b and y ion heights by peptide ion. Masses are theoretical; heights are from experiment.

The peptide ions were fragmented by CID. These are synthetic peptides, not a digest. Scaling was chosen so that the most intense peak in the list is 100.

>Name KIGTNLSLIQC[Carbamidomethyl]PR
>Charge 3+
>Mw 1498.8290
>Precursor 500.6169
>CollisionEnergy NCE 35
m/z (Th) | I(rel) | ion
150.108 | 1 | b3 2+
175.119 | 3 | y1
216.605 | 3 | y3 2+
242.186 | 5 | b2
272.172 | 16 | y2
280.634 | 10 | y4 2+
299.208 | 1 | b3
314.195 | 3 | b6 2+
337.176 | 27 | y5 2+
357.711 | 10 | b7 2+
393.718 | 16 | y6 2+
400.255 | 8 | b4
414.253 | 16 | b8 2+
432.202 | 42 | y3
437.234 | 9 | y7 2+
470.795 | 37 | b9 2+
493.776 | 2 | y8 2+
514.298 | 3 | b5
534.824 | 31 | b10 2+
550.798 | 1 | y9 2+
560.261 | 100 | y4
601.322 | 2 | y10 2+
614.840 | 15 | b11 2+
627.382 | 10 | b6
629.832 | 3 | y11 2+
663.366 | 2 | b12 2+
673.345 | 42 | y5
686.374 | 4 | y12 2+
714.414 | 14 | b7
786.429 | 11 | y6
827.499 | 32 | b8
873.461 | 4 | y7
940.583 | 7 | b9
1068.641 | 1 | b10
1100.588 | 1 | y9
END

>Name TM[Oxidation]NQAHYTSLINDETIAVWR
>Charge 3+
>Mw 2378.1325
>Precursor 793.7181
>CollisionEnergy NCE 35
m/z (Th) | I(rel) | ion
249.090 | 1 | b2
266.156 | 1 | y4 2+
350.148 | 1 | b6 2+
361.198 | 57 | y2
363.133 | 2 | b3
373.221 | 1 | y6 2+
431.679 | 1 | b7 2+
460.267 | 49 | y3
482.203 | 3 | b8 2+
491.192 | 3 | b4
495.256 | 1 | y8 2+
525.719 | 8 | b9 2+
531.304 | 80 | y4
552.278 | 5 | y9 2+
562.229 | 2 | b5
582.261 | 49 | b10 2+
608.820 | 9 | y10 2+
638.803 | 60 | b11 2+
644.388 | 47 | y5
665.362 | 3 | y11 2+
695.825 | 27 | b12 2+
699.288 | 6 | b6
708.878 | 4 | y12 2+
745.436 | 61 | y6
753.338 | 41 | b13 2+
759.402 | 5 | y13 2+
817.859 | 19 | b14 2+
862.351 | 6 | b7
868.383 | 34 | b15 2+
874.478 | 26 | y7
909.463 | 3 | y15 2+
924.925 | 33 | b16 2+
944.981 | 9 | y16 2+
960.444 | 36 | b17 2+
963.399 | 9 | b8
989.505 | 32 | y8
1009.010 | 2 | y17 2+
1050.431 | 7 | b9
1066.032 | 9 | y18 2+
1103.018 | 9 | b19 2+
1103.548 | 100 | y9
1139.550 | 2 | y19 2+
1163.515 | 20 | b10
1216.632 | 13 | y10
1276.599 | 16 | b11
1329.716 | 1 | y11
1390.642 | 2 | b12
1416.748 | 2 | y12
1505.669 | 3 | b13
1517.796 | 1 | y13
END

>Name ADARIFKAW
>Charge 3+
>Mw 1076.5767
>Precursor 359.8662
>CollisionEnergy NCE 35
m/z (Th) | I(rel) | ion
187.071 | 15 | b2
202.618 | 1 | y3 2+
205.097 | 1 | y1
207.608 | 1 | b4 2+
258.108 | 1 | b3
264.150 | 2 | b5 2+
276.134 | 2 | y2
276.152 | 2 | y4 2+
332.694 | 1 | y5 2+
337.685 | 1 | b6 2+
401.732 | 1 | b7 2+
404.229 | 2 | y3
410.745 | 4 | y6 2+
414.210 | 1 | b4
437.251 | 3 | b8 2+
446.264 | 100 | y7 2+
503.777 | 71 | y8 2+
527.294 | 1 | b5
551.298 | 4 | y4
664.382 | 1 | y5
674.362 | 1 | b6
802.457 | 1 | b7
820.483 | 1 | y6
END

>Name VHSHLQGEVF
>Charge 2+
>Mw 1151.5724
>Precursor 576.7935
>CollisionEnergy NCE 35
m/z (Th) | I(rel) | ion
166.086 | 1 | y1
237.135 | 3 | b2
265.155 | 7 | y2
324.167 | 1 | b3
351.688 | 1 | b6 2+
380.198 | 1 | b7 2+
394.197 | 1 | y3
415.214 | 1 | y7 2+
444.720 | 36 | b8 2+
451.219 | 2 | y4
458.730 | 1 | y8 2+
461.226 | 3 | b4
494.254 | 100 | b9 2+
527.259 | 2 | y9 2+
574.310 | 1 | b5
579.277 | 1 | y5
692.361 | 1 | y6
702.368 | 10 | b6
759.390 | 1 | b7
829.420 | 1 | y7
888.432 | 16 | b8
916.452 | 5 | y8
987.501 | 4 | b9
1053.511 | 1 | y9
END

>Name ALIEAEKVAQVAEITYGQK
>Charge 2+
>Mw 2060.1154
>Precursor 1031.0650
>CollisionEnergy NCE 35
m/z (Th) | I(rel) | ion
298.213 | 1 | b3
332.193 | 4 | y3
427.255 | 4 | b4
463.271 | 1 | b9 2+
495.256 | 15 | y4
498.292 | 6 | b5
527.301 | 2 | b10 2+
576.835 | 2 | b11 2+
596.304 | 38 | y5
604.320 | 1 | y11 2+
612.353 | 5 | b12 2+
627.335 | 17 | b6
709.388 | 25 | y6
717.901 | 4 | y13 2+
733.417 | 5 | b14 2+
755.430 | 11 | b7
782.422 | 1 | y14 2+
783.940 | 2 | b15 2+
817.941 | 7 | y15 2+
838.430 | 26 | y7
854.498 | 56 | b8
865.472 | 1 | b16 2+
882.462 | 12 | y16 2+
893.983 | 4 | b17 2+
909.468 | 54 | y8
925.535 | 30 | b9
939.004 | 4 | y17 2+
995.546 | 3 | y18 2+
1008.536 | 36 | y9
1053.594 | 14 | b10
1136.595 | 37 | y10
1152.662 | 27 | b11
1207.632 | 100 | y11
1223.699 | 14 | b12
1306.700 | 53 | y12
1352.742 | 13 | b13
1434.795 | 19 | y13
1465.826 | 21 | b14
1563.838 | 9 | y14
1566.874 | 6 | b15
1634.875 | 4 | y15
1729.937 | 6 | b16
1763.917 | 2 | y16
1786.958 | 1 | b17
1915.017 | 1 | b18
END

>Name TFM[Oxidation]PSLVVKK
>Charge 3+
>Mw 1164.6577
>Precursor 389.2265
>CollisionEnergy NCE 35
m/z (Th) | I(rel) | ion
138.108 | 1 | y2 2+
147.113 | 2 | y1
187.642 | 1 | y3 2+
237.176 | 3 | y4 2+
249.123 | 16 | b2
275.208 | 2 | y2
293.718 | 1 | y5 2+
337.234 | 1 | y6 2+
374.276 | 10 | y3
385.760 | 1 | y7 2+
396.159 | 1 | b3
459.278 | 100 | y8 2+
473.345 | 9 | y4
493.212 | 1 | b4
510.283 | 1 | b9 2+
532.812 | 21 | y9 2+
580.244 | 2 | b5
586.429 | 5 | y5
673.461 | 2 | y6
693.328 | 3 | b6
770.513 | 2 | y7
792.396 | 1 | b7
891.464 | 1 | b8
END

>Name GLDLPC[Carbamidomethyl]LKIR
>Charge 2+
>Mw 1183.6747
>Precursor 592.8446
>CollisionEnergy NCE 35
m/z (Th) | I(rel) | ion
171.113 | 2 | b2
175.119 | 2 | y1
286.140 | 31 | b3
288.203 | 6 | y2
345.210 | 4 | y5 2+
393.736 | 33 | y6 2+
399.224 | 6 | b4
416.298 | 6 | y3
449.247 | 1 | b8 2+
450.278 | 56 | y7 2+
496.277 | 2 | b5
507.792 | 21 | y8 2+
529.382 | 8 | y4
564.334 | 9 | y9 2+
656.307 | 1 | b6
689.413 | 7 | y5
769.391 | 4 | b7
786.465 | 100 | y6
897.486 | 1 | b8
899.549 | 4 | y7
1010.570 | 5 | b9
1014.576 | 6 | y8
END

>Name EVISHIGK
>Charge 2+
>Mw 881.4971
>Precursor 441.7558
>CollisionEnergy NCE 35
m/z (Th) | I(rel) | ion
147.113 | 4 | y1
204.134 | 19 | y2
227.642 | 1 | y4 2+
229.118 | 29 | b2
271.158 | 2 | y5 2+
317.218 | 14 | y3
327.700 | 25 | y6 2+
340.192 | 1 | b6 2+
342.202 | 7 | b3
368.703 | 1 | b7 2+
377.235 | 8 | y7 2+
429.234 | 3 | b4
454.277 | 15 | y4
541.309 | 59 | y5
566.293 | 3 | b5
654.393 | 100 | y6
679.377 | 11 | b6
736.399 | 6 | b7
753.462 | 1 | y7
END

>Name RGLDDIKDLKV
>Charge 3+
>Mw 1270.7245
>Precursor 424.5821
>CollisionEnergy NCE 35
m/z (Th) | I(rel) | ion
164.111 | 1 | b3 2+
180.136 | 1 | y3 2+
214.130 | 1 | b2
221.624 | 1 | b4 2+
246.181 | 1 | y2
279.138 | 1 | b5 2+
301.697 | 4 | y5 2+
327.214 | 1 | b3
335.680 | 1 | b6 2+
358.239 | 100 | y6 2+
359.265 | 14 | y3
399.727 | 1 | b7 2+
415.753 | 8 | y7 2+
442.241 | 7 | b4
457.241 | 43 | b8 2+
473.266 | 1 | y8 2+
474.292 | 8 | y4
513.783 | 5 | b9 2+
529.808 | 1 | y9 2+
557.268 | 61 | b5
558.319 | 17 | y10 2+
577.830 | 17 | b10 2+
602.387 | 5 | y5
670.352 | 6 | b6
715.471 | 1 | y6
798.447 | 1 | b7
830.498 | 1 | y7
913.474 | 1 | b8
945.525 | 1 | y8
1026.558 | 1 | b9
1058.609 | 1 | y9
1115.631 | 1 | y10
END

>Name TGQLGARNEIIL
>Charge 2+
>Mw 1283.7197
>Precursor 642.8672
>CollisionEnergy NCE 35
m/z (Th) | I(rel) | ion
245.186 | 16 | y2
287.135 | 3 | b3
358.270 | 2 | y3
379.232 | 1 | y6 2+
400.219 | 5 | b4
443.261 | 1 | y8 2+
457.241 | 2 | b5
464.236 | 9 | b9 2+
487.313 | 2 | y4
499.803 | 2 | y9 2+
520.778 | 70 | b10 2+
528.278 | 8 | b6
577.320 | 100 | b11 2+
592.343 | 2 | y11 2+
601.356 | 2 | y5
684.379 | 3 | b7
757.457 | 3 | y6
798.422 | 2 | b8
828.494 | 3 | y7
885.515 | 9 | y8
927.464 | 7 | b9
998.599 | 5 | y9
1040.548 | 54 | b10
1126.658 | 1 | y10
1153.632 | 2 | b11
1183.679 | 1 | y11
END

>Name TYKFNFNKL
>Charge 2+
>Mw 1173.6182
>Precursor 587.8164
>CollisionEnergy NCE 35
m/z (Th) | I(rel) | ion
260.197 | 13 | y2
261.158 | 1 | y4 2+
265.118 | 18 | b2
318.179 | 1 | y5 2+
327.666 | 1 | b5 2+
374.240 | 10 | y3
393.213 | 9 | b3
401.200 | 1 | b6 2+
455.761 | 100 | y7 2+
458.222 | 2 | b7 2+
521.308 | 14 | y4
522.269 | 44 | b8 2+
537.293 | 23 | y8 2+
540.282 | 24 | b4
635.351 | 30 | y5
654.325 | 16 | b5
782.420 | 82 | y6
801.393 | 20 | b6
910.515 | 62 | y7
915.436 | 31 | b7
1043.531 | 5 | b8
1073.578 | 1 | y8
END

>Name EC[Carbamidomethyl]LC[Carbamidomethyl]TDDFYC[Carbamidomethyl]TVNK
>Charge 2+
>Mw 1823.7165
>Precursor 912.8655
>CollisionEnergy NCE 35
m/z (Th) | I(rel) | ion
261.156 | 7 | y2
290.081 | 5 | b2
360.224 | 11 | y3
403.165 | 9 | b3
461.272 | 32 | y4
563.195 | 6 | b4
621.302 | 99 | y5
664.243 | 4 | b5
711.787 | 20 | y11 2+
768.329 | 28 | y12 2+
779.270 | 8 | b6
784.366 | 79 | y6
848.344 | 13 | y13 2+
894.297 | 42 | b7
931.434 | 43 | y7
1041.365 | 14 | b8
1046.461 | 46 | y8
1161.488 | 64 | y9
1204.429 | 20 | b9
1262.536 | 100 | y10
1364.459 | 11 | b10
1422.566 | 64 | y11
1465.507 | 7 | b11
1535.651 | 30 | y12
1564.575 | 13 | b12
1678.618 | 5 | b13
END

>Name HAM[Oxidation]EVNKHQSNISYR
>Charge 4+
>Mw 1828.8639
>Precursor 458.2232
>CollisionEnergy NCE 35
m/z (Th) | I(rel) | ion
169.595 | 1 | y2 2+
175.119 | 3 | y1
209.103 | 3 | b2
213.111 | 2 | y3 2+
243.094 | 3 | b4 2+
269.653 | 10 | y4 2+
276.134 | 1 | b7 3+
292.628 | 5 | b5 2+
321.820 | 2 | b8 3+
326.674 | 1 | y5 2+
338.182 | 14 | y2
349.650 | 1 | b6 2+
356.139 | 3 | b3
364.507 | 11 | b9 3+
370.190 | 1 | y6 2+
393.517 | 26 | b10 3+
413.697 | 3 | b7 2+
416.214 | 8 | y10 3+
425.214 | 100 | y3
431.532 | 17 | b11 3+
434.220 | 7 | y7 2+
449.237 | 74 | y11 3+
482.227 | 7 | b8 2+
485.181 | 25 | b4
502.749 | 2 | y8 2+
538.298 | 22 | y4
541.263 | 3 | y13 3+
546.256 | 7 | b9 2+
552.591 | 1 | b14 3+
566.797 | 3 | y9 2+
584.250 | 4 | b5
589.772 | 5 | b10 2+
623.818 | 26 | y10 2+
646.794 | 22 | b11 2+
652.341 | 17 | y5
673.352 | 2 | y11 2+
698.293 | 1 | b6
703.336 | 2 | b12 2+
739.373 | 6 | y6
746.852 | 1 | b13 2+
811.391 | 1 | y13 2+
826.388 | 2 | b7
828.383 | 1 | b14 2+
867.432 | 1 | y7
1004.491 | 1 | y8
END

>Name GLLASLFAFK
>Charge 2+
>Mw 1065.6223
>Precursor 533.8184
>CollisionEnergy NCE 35
m/z (Th) | I(rel) | ion
171.113 | 12 | b2
284.197 | 40 | b3
294.181 | 15 | y2
313.189 | 1 | y5 2+
355.234 | 33 | b4
365.218 | 17 | y3
392.224 | 1 | y7 2+
442.266 | 15 | b5
448.766 | 70 | y8 2+
505.308 | 1 | y9 2+
512.287 | 41 | y4
555.350 | 16 | b6
625.371 | 23 | y5
702.419 | 11 | b7
712.403 | 82 | y6
773.456 | 13 | b8
783.440 | 100 | y7
896.524 | 60 | y8
920.524 | 13 | b9
END